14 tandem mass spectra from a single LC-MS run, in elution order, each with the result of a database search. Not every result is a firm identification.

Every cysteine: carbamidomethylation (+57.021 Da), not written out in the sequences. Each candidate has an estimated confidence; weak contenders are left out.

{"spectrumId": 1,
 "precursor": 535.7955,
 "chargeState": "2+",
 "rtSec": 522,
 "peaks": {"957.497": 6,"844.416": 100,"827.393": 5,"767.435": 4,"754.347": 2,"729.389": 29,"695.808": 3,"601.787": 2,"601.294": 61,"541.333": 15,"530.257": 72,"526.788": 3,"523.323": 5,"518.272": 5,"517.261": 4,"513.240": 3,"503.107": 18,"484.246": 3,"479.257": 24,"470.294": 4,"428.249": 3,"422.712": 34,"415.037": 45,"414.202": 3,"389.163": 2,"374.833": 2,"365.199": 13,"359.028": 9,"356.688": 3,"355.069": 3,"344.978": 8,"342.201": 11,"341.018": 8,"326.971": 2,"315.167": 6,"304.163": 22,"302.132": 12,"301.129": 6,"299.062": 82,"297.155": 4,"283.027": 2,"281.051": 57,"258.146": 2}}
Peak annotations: 304.16 y2+ +ER | 530.26 y4+ +PE | 601.29 y5+ +A | 729.39 y6+ +K | 365.20 y6++ | 844.42 y7+ +D | 422.71 y7++ | 957.50 y8+ +I | 479.26 y8++ | 342.20 b3+ +LID | 470.29 b4+ +K | 541.33 b5+ +A | 767.44 b7+ +PE | 513.24 y4-NH3+ | 356.69 y6-NH3++ | 827.39 y7-NH3+ | 414.20 y7-NH3++ | 523.32 b5-H2O+ | 526.79 precursor-H2O++ | 315.17 DKA internal | 428.25 IDKA internal
Shortlist:
* LIDKAPEER 0.99
Modifications: none | Molecular formula: C46H79N13O16 | Share of listed intensity explained: 60% | Order not shown by the fragments: P6-E7, E8-R9

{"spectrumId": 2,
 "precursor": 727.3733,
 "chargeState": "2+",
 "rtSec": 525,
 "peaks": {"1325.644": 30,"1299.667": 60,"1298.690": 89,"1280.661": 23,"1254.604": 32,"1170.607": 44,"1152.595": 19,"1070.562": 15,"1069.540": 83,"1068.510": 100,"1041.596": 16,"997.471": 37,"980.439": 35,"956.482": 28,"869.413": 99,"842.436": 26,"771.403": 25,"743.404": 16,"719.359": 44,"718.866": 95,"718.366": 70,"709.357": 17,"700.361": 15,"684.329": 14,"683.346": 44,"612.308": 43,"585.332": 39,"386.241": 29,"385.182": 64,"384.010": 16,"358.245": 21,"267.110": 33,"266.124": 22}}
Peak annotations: 385.18 y3+ +TQH | 612.31 y6+ +GGI | 683.35 y7+ +A | 869.41 y9+ +GE | 997.47 y10+ +Q | 1068.51 y11+ +A | 1254.60 y13+ +SV | 1325.64 y14+ +A | 386.24 b4+ | 585.33 b6+ +AQ | 771.40 b8+ +GE | 842.44 b9+ +A | 956.48 b11+ +GG | 1170.61 b13+ +IT | 1298.69 b14+ +Q | 266.12 y2-H2O+ | 267.11 y2-NH3+ | 980.44 y10-NH3+ | 1152.60 b13-H2O+ | 1280.66 b14-H2O+ | 358.25 a4+ | 743.40 a8+ | 718.37 precursor-H2O++ | 718.87 precursor-NH3++
Shortlist:
* KASVAQGEAGGITQH 0.99
Modifications: none | Molecular formula: C60H100N20O22 | Share of listed intensity explained: 79% | Protein: Translation initiation factor IF-2 (infB, Q1DAM6) | Order not shown by the fragments: S3-V4, G7-E8

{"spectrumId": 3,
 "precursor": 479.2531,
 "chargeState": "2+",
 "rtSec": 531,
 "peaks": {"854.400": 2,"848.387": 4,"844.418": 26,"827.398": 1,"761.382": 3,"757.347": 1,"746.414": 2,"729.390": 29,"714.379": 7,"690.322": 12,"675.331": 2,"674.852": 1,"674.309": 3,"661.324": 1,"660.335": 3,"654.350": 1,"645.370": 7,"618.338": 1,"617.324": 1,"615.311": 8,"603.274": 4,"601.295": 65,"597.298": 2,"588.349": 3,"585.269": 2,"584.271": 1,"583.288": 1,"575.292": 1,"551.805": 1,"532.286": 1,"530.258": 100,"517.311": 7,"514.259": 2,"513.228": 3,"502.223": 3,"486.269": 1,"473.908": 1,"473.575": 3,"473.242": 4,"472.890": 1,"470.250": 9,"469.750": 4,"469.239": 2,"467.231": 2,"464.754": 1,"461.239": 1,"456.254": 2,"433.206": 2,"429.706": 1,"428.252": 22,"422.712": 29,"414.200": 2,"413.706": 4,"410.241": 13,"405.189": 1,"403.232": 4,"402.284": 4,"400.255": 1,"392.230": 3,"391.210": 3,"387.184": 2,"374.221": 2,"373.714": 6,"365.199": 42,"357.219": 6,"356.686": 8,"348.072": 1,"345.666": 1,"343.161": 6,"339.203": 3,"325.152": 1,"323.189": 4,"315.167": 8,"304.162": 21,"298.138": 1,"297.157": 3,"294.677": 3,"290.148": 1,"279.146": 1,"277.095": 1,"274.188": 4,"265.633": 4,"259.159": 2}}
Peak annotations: 304.16 y2+ +ER | 433.21 y3+ +E | 530.26 y4+ +P | 265.63 y4++ | 601.30 y5+ +A | 729.39 y6+ +K | 365.20 y6++ | 844.42 y7+ +D | 422.71 y7++ | 428.25 b4+ | 654.35 b6+ +PE | 513.23 y4-NH3+ | 583.29 y5-H2O+ | 584.27 y5-NH3+ | 356.69 y6-NH3++ | 827.40 y7-NH3+ | 413.71 y7-H2O++ | 414.20 y7-NH3++ | 339.20 b3-H2O+ | 410.24 b4-H2O+ | 400.26 a4+ | 470.25 precursor-H2O++ | 298.14 APE internal | 315.17 DKA internal
Shortlist:
* IDKAPEER 0.99
Modifications: none | Molecular formula: C40H68N12O15 | Share of listed intensity explained: 70% | Order not shown by the fragments: E7-R8

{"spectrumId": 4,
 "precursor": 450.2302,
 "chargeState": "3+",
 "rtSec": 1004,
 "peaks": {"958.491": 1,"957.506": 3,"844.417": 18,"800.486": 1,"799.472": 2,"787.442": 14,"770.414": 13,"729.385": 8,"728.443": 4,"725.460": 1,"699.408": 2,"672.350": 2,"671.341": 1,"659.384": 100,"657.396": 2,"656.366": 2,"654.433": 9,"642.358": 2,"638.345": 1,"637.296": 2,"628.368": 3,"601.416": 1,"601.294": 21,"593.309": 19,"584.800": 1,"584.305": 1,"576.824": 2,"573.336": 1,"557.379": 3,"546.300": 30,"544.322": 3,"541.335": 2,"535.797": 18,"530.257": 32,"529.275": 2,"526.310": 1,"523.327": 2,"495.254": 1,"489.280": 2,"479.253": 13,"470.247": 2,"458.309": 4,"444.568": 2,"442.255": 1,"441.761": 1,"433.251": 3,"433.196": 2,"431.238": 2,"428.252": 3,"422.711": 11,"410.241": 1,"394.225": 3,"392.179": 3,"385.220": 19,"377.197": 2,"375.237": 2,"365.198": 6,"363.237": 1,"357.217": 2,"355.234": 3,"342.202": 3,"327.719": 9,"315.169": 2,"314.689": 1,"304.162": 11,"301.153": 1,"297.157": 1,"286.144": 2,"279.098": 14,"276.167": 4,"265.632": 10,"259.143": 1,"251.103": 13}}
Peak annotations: 304.16 y2+ +ER | 530.26 y4+ +PE | 265.63 y4++ | 601.29 y5+ +A | 301.15 y5++ | 729.39 y6+ +K | 365.20 y6++ | 844.42 y7+ +D | 422.71 y7++ | 957.51 y8+ +I | 479.25 y8++ | 535.80 y9++ +L | 593.31 y10++ +D | 279.10 b2+ +YD | 392.18 b3+ +L | 470.25 y8-H2O++ | 584.31 y10-H2O++ | 584.80 y10-NH3++ | 251.10 a2+ | 342.20 DLI internal | 428.25 IDKA internal
Shortlist:
* YDLIDKAPEER 0.99
Modifications: none | Molecular formula: C59H93N15O21 | Share of listed intensity explained: 43% | Order not shown by the fragments: P8-E9, E10-R11

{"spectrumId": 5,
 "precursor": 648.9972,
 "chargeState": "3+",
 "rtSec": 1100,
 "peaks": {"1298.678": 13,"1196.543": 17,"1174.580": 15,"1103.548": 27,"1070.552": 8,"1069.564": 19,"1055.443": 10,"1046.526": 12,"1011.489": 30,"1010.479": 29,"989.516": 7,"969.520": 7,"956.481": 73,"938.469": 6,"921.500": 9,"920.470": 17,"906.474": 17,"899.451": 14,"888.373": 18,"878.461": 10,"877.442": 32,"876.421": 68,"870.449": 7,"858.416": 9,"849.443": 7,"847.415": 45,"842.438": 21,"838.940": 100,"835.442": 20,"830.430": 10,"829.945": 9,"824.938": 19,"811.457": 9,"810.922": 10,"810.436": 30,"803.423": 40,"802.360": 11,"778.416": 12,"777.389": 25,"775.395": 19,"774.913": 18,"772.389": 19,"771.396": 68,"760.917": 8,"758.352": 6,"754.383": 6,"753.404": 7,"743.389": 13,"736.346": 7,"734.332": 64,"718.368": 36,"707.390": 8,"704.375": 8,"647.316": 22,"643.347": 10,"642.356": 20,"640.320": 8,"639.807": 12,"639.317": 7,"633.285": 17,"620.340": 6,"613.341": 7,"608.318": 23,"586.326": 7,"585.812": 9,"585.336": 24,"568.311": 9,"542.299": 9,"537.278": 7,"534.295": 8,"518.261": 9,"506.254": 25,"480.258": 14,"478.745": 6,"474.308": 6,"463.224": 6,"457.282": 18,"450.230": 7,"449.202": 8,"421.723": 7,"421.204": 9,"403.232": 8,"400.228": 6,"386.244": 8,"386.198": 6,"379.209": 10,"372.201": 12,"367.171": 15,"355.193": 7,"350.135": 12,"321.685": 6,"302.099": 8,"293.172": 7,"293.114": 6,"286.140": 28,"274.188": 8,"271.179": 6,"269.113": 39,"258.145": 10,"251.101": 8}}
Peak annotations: 269.11 y2+ +YS | 647.32 y6+ | 876.42 y8+ +TQ | 989.52 y9+ +I | 1046.53 y10+ +G | 1103.55 y11+ +G | 1174.58 y12+ +A | 386.24 b4+ | 457.28 b5+ +A | 585.34 b6+ +Q | 293.17 b6++ | 642.36 b7+ +G | 321.69 b7++ | 771.40 b8+ +E | 386.20 b8++ | 842.44 b9+ +A | 421.72 b9++ | 899.45 b10+ +G | 450.23 b10++ | 956.48 b11+ +G | 478.75 b11++ | 1069.56 b12+ +I | 585.81 b13++ +T | 1298.68 b14+ +Q | 718.37 b15++ +H | 774.91 b16++ +I | 803.42 b17++ +G | 838.94 b18++ +A | 920.47 b19++ +Y | 251.10 y2-H2O+ | 758.35 y7-NH3+ | 858.42 y8-H2O+ | 736.35 y15-NH3++ | 568.31 b6-NH3+ | 754.38 b8-NH3+ | 938.47 b11-H2O+ | 829.95 b18-H2O++ | 830.43 b18-NH3++ | 258.15 ASV internal | 367.17 TQH internal | 379.21 QHI internal | 480.26 ITQH internal
Shortlist:
* KASVAQGEAGGITQHIGAYS 0.99
Modifications: none | Molecular formula: C83H133N25O29 | Share of listed intensity explained: 51% | Protein: Translation initiation factor IF-2 (infB, Q1DAM6) | Order not shown by the fragments: K1-V4

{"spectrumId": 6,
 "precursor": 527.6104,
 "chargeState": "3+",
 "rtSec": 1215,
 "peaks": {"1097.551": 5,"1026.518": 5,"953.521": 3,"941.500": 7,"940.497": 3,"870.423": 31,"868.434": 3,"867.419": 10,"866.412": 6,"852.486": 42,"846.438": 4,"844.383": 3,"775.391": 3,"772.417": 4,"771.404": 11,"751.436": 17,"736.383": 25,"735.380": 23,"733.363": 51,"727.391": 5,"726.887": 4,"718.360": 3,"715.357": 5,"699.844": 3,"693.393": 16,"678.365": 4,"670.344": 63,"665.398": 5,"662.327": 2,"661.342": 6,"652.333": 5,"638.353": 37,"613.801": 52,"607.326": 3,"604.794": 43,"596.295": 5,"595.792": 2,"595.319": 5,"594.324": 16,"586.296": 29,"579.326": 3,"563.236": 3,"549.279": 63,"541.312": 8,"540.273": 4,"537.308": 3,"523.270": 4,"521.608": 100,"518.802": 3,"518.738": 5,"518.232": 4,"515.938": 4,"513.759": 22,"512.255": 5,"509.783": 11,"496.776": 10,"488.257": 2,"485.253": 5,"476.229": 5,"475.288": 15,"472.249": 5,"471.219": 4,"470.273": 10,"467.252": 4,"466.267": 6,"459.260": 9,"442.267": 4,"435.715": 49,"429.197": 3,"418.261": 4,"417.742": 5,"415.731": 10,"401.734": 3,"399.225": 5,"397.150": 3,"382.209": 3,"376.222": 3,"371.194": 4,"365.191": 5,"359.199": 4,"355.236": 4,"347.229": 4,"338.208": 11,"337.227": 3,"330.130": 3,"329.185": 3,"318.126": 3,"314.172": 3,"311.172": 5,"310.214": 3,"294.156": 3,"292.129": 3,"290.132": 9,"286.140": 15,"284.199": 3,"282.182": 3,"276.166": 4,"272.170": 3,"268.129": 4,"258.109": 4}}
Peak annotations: 376.22 y3+ +QTK | 586.30 y5+ +GH[+15.9949] | 733.36 y6+ +F | 870.42 y7+ +H | 435.72 y7++ | 485.25 y8++ +V | 1026.52 y9+ +G | 513.76 y9++ | 1097.55 y10+ +A | 549.28 y10++ | 613.80 y11++ +E | 670.34 y12++ +L | 726.89 y13++ +L | 355.24 b3+ +QLL | 715.36 y6-H2O+ | 540.27 y10-H2O++ | 604.79 y11-H2O++ | 661.34 y12-H2O++ | 337.23 b3-H2O+ | 338.21 b3-NH3+ | 466.27 b4-H2O+ | 467.25 b4-NH3+ | 537.31 b5-H2O+ | 594.32 b6-H2O+ | 693.39 b7-H2O+ | 415.73 b8-H2O++ | 521.61 precursor-H2O+++ | 258.11 EAG internal | 294.16 GVH internal | 314.17 LEA internal | 371.19 LEAG internal | 727.39 y13++ M+1
Shortlist:
* QLLEAGVHFGH[+15.9949]QTK 0.70

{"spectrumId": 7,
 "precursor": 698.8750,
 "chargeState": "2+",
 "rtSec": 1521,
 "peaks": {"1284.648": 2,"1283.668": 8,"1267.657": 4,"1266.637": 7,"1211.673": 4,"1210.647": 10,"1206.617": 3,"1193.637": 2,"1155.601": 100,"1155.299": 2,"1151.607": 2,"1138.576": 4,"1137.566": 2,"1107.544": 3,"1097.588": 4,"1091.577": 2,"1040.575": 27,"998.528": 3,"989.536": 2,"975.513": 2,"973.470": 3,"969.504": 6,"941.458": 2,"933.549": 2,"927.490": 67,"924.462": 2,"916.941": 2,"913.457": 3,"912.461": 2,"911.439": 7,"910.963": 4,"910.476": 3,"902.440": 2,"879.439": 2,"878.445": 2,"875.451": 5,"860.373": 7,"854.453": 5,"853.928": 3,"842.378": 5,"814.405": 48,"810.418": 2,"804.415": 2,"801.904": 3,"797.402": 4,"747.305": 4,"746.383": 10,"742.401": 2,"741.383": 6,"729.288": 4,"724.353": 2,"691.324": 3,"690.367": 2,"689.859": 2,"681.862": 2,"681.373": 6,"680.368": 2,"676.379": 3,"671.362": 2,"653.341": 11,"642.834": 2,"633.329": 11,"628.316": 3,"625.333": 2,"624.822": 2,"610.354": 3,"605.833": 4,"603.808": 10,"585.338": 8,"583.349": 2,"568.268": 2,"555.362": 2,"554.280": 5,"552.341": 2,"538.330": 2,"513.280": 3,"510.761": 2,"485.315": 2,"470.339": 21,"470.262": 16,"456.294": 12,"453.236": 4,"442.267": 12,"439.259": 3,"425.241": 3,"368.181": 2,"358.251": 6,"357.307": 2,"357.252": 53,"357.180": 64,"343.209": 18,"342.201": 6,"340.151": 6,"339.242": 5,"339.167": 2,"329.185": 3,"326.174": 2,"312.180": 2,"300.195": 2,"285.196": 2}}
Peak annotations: 343.21 y3+ +RPA | 456.29 y4+ +I | 585.34 y5+ +E | 814.41 y7+ +DN | 927.49 y8+ +L | 1040.58 y9+ +I | 1155.60 y10+ +D | 1283.67 y11+ +Q | 357.18 b3+ +IQD | 470.26 b4+ +I | 583.35 b5+ +L | 941.46 b8+ +DNE | 1210.65 b10+ +IR | 605.83 b10++ | 681.37 y6-H2O+ | 910.48 y8-NH3+ | 1138.58 y10-NH3+ | 1266.64 y11-NH3+ | 633.33 y11-H2O++ | 339.17 b3-H2O+ | 340.15 b3-NH3+ | 453.24 b4-NH3+ | 680.37 b6-H2O+ | 329.19 a3+ | 442.27 a4+ | 690.37 precursor-NH3++ | 342.20 DIL internal | 513.28 NEIR internal
Shortlist:
* IQDILDNEIRPA 0.99
Modifications: none | Molecular formula: C60H101N17O21 | Share of listed intensity explained: 60% | Protein: NifU family protein (MXAN_6021, Q1CZL7) | Order not shown by the fragments: D6-N7, P11-A12

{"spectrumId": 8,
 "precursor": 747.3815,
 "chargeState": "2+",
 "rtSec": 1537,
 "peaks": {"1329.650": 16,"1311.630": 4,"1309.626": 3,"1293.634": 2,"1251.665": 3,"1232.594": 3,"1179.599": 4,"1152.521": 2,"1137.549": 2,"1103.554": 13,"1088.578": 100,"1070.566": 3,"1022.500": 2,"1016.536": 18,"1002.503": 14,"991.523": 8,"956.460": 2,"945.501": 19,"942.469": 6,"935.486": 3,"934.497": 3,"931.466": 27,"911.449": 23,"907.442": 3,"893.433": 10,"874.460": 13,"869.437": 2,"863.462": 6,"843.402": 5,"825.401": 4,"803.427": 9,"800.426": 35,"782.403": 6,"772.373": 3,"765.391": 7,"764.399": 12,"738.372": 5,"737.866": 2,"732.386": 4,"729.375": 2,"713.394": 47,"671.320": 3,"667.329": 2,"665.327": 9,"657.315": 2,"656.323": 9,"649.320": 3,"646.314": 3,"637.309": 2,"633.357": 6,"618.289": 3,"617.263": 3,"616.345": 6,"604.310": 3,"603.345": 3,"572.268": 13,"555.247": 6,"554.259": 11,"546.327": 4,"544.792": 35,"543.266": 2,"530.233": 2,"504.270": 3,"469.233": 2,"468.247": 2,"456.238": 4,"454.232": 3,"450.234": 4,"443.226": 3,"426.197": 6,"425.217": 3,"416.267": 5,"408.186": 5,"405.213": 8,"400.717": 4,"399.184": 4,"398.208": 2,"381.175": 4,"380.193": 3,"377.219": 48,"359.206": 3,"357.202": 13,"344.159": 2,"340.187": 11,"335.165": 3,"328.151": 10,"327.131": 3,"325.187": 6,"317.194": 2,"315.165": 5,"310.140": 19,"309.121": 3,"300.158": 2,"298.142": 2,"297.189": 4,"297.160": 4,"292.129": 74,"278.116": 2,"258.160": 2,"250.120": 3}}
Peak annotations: 504.27 y4+ | 603.35 y5+ +V | 732.39 y6+ +E | 803.43 y7+ +A | 874.46 y8+ +A | 945.50 y9+ +A | 1016.54 y10+ +A | 1179.60 y11+ +Y | 1293.63 y12+ +N | 315.17 b3+ +LSN | 297.16 b3-H2O+ | 298.14 b3-NH3+ | 738.37 precursor-H2O++
Shortlist:
* LSNYAAAAEVLSER 0.90
Modifications: none | Molecular formula: C64H104N18O23 | Share of listed intensity explained: 10% | Protein: NADP oxidoreductase, coenzyme F420-dependent (MXAN_2154, Q1DAE6) | Order not shown by the fragments: L1-S2, L11-R14

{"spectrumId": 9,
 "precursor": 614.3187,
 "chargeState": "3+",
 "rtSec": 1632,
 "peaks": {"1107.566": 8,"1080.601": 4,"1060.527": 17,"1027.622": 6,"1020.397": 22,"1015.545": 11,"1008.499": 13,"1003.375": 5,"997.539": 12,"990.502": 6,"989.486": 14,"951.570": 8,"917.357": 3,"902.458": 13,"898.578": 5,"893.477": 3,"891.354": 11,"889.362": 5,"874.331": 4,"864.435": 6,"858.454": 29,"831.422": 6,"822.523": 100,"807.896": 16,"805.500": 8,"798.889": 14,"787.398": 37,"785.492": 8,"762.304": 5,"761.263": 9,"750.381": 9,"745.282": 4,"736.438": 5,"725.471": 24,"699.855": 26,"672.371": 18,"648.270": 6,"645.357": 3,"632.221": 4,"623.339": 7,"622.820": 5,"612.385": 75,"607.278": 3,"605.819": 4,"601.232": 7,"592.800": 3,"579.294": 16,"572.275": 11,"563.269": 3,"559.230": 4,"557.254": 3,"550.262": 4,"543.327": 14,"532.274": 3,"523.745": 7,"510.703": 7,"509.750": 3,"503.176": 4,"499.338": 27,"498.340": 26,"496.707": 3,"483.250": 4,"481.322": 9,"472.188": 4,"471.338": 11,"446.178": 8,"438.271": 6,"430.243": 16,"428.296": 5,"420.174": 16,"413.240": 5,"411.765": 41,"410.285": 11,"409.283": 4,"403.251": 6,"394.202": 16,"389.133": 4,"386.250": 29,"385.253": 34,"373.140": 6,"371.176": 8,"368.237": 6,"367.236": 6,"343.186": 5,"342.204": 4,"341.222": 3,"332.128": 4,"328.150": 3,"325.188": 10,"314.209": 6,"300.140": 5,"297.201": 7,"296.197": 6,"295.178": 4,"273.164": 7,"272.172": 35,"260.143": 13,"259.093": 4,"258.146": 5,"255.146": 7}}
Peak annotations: 532.27 y4+ | 645.36 y5+ +I | 893.48 y7+ +FT | 1008.50 y8+ +D | 1107.57 y9+ +V | 622.82 y10++ +H | 699.86 y12++ +PG | 750.38 y13++ +T | 807.90 y14++ +D | 864.44 y15++ +I | 342.20 b3+ +LID | 990.50 y8-H2O+ | 798.89 y14-H2O++ | 314.21 a3+
Shortlist:
* LIDTPGHVDFTIEVER 0.70
* IIDTPGHVDFTIEVER 0.15

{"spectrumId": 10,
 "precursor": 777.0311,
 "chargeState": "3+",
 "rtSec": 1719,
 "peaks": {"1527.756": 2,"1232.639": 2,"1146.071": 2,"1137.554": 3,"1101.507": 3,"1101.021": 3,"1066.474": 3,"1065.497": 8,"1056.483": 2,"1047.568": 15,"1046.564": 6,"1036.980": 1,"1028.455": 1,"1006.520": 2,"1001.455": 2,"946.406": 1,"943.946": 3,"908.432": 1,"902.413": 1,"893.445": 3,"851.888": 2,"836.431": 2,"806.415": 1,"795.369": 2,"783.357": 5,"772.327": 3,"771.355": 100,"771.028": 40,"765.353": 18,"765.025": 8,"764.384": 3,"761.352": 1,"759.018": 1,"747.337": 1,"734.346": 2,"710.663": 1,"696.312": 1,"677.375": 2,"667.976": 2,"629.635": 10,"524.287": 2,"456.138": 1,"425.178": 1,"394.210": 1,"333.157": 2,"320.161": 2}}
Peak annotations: no assignments
Shortlist: no confident match

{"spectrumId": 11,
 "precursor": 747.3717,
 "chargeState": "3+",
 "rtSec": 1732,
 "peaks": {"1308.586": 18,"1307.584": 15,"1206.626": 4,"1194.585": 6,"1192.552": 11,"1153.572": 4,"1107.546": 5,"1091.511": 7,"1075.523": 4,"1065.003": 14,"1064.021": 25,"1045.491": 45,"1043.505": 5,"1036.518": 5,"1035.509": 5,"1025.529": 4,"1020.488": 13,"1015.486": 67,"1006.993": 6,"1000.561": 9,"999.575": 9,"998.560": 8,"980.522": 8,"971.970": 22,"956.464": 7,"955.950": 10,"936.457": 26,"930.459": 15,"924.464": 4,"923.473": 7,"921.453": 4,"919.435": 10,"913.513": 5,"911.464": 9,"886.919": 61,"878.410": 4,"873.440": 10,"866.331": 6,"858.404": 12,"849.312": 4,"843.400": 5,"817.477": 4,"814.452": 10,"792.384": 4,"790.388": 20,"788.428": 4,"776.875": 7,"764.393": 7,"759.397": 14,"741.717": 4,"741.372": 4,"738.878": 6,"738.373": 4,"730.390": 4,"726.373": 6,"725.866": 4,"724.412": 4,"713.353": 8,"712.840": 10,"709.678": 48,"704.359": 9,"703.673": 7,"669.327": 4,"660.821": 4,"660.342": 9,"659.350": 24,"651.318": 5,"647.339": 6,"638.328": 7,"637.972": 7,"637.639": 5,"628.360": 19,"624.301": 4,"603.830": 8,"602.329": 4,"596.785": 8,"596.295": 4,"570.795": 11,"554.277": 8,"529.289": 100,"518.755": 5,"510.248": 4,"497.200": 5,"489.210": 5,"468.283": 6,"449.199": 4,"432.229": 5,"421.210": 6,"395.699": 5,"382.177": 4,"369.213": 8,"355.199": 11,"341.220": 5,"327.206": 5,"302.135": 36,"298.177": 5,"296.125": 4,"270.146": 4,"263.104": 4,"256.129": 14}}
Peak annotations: no assignments
Shortlist: no reliable match

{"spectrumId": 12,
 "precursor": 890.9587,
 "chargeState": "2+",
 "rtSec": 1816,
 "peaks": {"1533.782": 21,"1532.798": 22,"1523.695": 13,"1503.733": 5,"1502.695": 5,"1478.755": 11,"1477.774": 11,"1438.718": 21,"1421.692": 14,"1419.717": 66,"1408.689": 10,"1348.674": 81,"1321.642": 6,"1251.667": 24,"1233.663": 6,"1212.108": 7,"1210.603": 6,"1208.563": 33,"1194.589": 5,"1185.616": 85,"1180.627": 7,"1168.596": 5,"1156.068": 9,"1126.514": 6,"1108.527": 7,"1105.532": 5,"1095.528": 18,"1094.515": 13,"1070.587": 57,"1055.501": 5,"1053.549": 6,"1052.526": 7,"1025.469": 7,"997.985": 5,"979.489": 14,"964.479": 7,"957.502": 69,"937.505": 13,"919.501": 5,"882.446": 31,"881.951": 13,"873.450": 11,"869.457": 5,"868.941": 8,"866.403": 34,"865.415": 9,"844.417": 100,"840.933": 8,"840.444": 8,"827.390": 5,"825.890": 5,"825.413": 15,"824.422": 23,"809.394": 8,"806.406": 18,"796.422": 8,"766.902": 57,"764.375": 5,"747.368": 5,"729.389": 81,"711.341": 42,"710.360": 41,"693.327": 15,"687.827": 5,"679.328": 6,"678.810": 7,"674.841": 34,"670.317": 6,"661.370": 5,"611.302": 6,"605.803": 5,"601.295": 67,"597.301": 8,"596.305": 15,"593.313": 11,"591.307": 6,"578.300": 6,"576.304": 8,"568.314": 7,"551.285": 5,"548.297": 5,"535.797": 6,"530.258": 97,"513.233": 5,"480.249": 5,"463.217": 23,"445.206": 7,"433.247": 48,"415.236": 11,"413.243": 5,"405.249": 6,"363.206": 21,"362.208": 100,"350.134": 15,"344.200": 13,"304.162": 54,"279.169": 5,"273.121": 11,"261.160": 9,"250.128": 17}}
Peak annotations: 304.16 y2+ +ER | 530.26 y4+ +PE | 601.30 y5+ +A | 729.39 y6+ +K | 844.42 y7+ +D | 957.50 y8+ +I | 1070.59 y9+ +L | 535.80 y9++ | 1185.62 y10+ +D | 593.31 y10++ | 1348.67 y11+ +Y | 674.84 y11++ | 1419.72 y12+ +A | 710.36 y12++ | 1532.80 y13+ +L | 766.90 y13++ | 840.44 y14++ +F | 362.21 b3+ +TFL | 433.25 b4+ +A | 596.31 b5+ +Y | 711.34 b6+ +D | 824.42 b7+ +L | 937.51 b8+ +I | 1052.53 b9+ +D | 1180.63 b10+ +K | 1251.67 b11+ +A | 513.23 y4-NH3+ | 827.39 y7-NH3+ | 1168.60 y10-NH3+ | 344.20 b3-H2O+ | 415.24 b4-H2O+ | 578.30 b5-H2O+ | 693.33 b6-H2O+ | 806.41 b7-H2O+ | 919.50 b8-H2O+ | 1233.66 b11-H2O+ | 405.25 a4+ | 568.31 a5+ | 796.42 a7+ | 881.95 precursor-H2O++ | 882.45 precursor-NH3++ | 261.16 FL internal | 350.13 AYD internal | 463.22 LAYD internal
Shortlist:
* TFLAYDLIDKAPEER 0.99
Modifications: none | Molecular formula: C81H125N19O26 | Share of listed intensity explained: 73% | Order not shown by the fragments: P12-E13, E14-R15

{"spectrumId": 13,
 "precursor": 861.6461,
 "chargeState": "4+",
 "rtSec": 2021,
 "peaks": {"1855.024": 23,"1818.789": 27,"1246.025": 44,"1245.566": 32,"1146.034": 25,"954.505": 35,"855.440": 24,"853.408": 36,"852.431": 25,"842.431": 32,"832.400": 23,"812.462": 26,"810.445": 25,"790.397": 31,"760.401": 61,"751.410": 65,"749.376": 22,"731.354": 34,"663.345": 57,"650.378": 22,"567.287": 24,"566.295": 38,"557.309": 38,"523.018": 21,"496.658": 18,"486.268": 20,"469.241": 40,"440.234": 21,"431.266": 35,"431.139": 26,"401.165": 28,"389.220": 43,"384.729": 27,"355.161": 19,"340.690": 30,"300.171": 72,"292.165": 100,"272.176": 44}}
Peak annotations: 469.24 y5+ | 566.30 y6+ +P | 663.35 y7+ +P | 760.40 y8+ +P | 954.51 y10+ +PP | 401.17 b4+ | 1818.79 b16+ | 355.16 y4-NH3+ | 292.17 PPP internal | 389.22 PPPP internal | 431.14 DGEE internal | 486.27 PPPPP internal | 557.31 PPPPPA internal
Shortlist:
* GLDDIEMDDVDMDRVVGLDGEEAPPPPPPPAQG 0.60

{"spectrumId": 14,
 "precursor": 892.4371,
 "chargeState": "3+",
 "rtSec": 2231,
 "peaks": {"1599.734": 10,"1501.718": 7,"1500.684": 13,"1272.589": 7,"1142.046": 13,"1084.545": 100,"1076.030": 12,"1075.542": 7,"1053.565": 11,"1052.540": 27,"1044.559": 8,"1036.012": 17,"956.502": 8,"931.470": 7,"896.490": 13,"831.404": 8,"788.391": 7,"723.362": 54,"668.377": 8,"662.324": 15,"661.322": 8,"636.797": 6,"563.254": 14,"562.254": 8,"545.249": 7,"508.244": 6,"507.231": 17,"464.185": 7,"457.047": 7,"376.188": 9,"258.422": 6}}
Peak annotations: 831.40 y7+ | 1272.59 y11+ | 636.80 y11++ | 1500.68 y13+ +LD | 1036.01 y18++ | 1084.55 y19++ +P | 1142.05 y20++ +D | 507.23 b4+ | 1075.54 b9+ | 563.25 y5-H2O+ | 1052.54 y19-CH4SO++ | 1076.03 y19-NH3++ | 376.19 LFD internal | 668.38 PPNFLV internal
Shortlist:
* MLFDPPNFLVLDEPTNHLDM[+15.9949]ATK as its M+1 isotope 0.85
* MLFDPPNFLVLDEPTNH[+15.9949]LDMATK as its M+1 isotope 0.05
Modifications: oxidation on M20 | Molecular formula: C120H184N28O37S2 | Share of listed intensity explained: 58% | Protein: Probable ATP-binding protein YbiT (MXAN_0622, Q1DEN3) | Order not shown by the fragments: M1-F3, P6-L9, L11-D12, E13-N16, H17-K23

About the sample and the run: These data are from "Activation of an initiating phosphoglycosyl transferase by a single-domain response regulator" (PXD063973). The sample material stems from Myxococcus xanthus DK 1622. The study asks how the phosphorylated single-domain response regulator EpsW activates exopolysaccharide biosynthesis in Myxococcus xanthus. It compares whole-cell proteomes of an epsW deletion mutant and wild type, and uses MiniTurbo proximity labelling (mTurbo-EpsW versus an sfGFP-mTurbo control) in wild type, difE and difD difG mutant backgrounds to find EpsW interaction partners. Enzymatic digestion was performed using trypsin. The measurements used Orbitrap Exploris 480 as the mass spectrometer and HCD for fragmentation.